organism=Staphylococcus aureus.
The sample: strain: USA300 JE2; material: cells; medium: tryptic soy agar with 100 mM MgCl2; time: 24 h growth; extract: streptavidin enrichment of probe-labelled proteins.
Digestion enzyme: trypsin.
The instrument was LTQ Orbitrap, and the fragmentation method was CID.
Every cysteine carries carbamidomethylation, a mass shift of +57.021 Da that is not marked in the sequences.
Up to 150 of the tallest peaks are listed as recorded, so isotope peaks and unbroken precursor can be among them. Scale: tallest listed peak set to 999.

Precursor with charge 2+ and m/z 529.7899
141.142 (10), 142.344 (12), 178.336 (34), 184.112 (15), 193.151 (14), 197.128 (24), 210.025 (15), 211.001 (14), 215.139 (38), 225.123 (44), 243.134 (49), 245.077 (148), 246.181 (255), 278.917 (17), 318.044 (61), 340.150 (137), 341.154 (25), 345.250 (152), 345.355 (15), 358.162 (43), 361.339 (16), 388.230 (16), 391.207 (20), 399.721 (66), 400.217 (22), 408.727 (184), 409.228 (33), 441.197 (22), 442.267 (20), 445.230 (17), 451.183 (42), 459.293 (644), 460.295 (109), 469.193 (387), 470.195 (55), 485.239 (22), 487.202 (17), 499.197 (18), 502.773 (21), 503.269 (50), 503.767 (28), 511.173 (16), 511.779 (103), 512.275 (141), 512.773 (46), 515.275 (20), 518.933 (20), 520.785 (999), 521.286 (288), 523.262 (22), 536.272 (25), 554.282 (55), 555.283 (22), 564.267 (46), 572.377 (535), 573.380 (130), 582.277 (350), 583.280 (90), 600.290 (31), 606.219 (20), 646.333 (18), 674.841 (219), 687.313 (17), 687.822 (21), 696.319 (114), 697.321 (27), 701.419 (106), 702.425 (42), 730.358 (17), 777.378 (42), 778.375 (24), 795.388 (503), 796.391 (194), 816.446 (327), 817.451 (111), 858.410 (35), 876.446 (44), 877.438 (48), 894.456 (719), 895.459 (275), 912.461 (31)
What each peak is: 215.14 -> a2, 225.12 -> b2-H2O, 243.13 -> b2, 245.08 -> int(DE), 246.18 -> y2, 340.15 -> b3-H2O, 341.15 -> b3-H2O 13C, 345.25 -> y3, 358.16 -> b3, 399.72 -> y7-H2O^2, 400.22 -> y7-NH3^2, 408.73 -> y7^2, 409.23 -> y7^2 13C, 442.27 -> y4-NH3, 459.29 -> y4, 460.30 -> y4 13C, 469.19 -> b4-H2O, 470.20 -> b4-H2O 13C, 487.20 -> b4, 520.79 -> precursor-H2O^2, 521.29 -> precursor-H2O^2 13C, 572.38 -> y5, 573.38 -> y5 13C, 582.28 -> b5-H2O, 583.28 -> b5-H2O 13C, 600.29 -> b5, 696.32 -> b6-H2O, 697.32 -> b6-H2O 13C, 701.42 -> y6, 702.43 -> y6 13C, 795.39 -> b7-H2O, 796.39 -> b7-H2O 13C, 816.45 -> y7, 817.45 -> y7 13C, 894.46 -> b8-H2O, 895.46 -> b8-H2O 13C, 912.46 -> b8
Interpretation: ELDELNVVK 99%
Mods: none; Calculated monoisotopic mass: 1057.5655 Da; Precursor error: -0.3 ppm; Intensity explained: 83%; Bond coverage: 7 of 8; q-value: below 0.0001; Measured neutral mass: 1057.565 Da; Order not fixed by the main ion series: E1-L2